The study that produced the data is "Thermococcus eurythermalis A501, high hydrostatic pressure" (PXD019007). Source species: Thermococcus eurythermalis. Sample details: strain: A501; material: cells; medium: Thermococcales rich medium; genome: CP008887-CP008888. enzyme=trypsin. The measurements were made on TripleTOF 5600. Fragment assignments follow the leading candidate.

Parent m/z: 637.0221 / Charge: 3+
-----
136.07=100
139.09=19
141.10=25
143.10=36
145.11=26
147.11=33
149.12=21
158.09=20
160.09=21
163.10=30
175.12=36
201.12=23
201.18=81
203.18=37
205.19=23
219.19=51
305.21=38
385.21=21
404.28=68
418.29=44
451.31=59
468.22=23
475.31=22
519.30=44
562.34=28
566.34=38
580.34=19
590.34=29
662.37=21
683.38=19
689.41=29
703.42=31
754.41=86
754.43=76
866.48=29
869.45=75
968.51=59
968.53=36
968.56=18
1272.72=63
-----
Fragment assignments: 451.31 = y1 +K[+304.2054]; 566.34 = y2 +D; 418.29 = b1 +[+304.2054]-L; 475.31 = b2 +G; 703.42 = b4 +LD; 866.48 = b5 +Y; 136.07 = imm Y; 305.21 = tag ion
Best hit: [+304.2054]-LGLDYYNTVDK[+304.2054]
Certainty: very strong, 99%
Close rivals: none found
Chemical formula: C73[13C]14H137N19[15N]2O26
Error: -0.5 ppm
Organism: Thermococcus eurythermalis
Observed mass: 1908.044 Da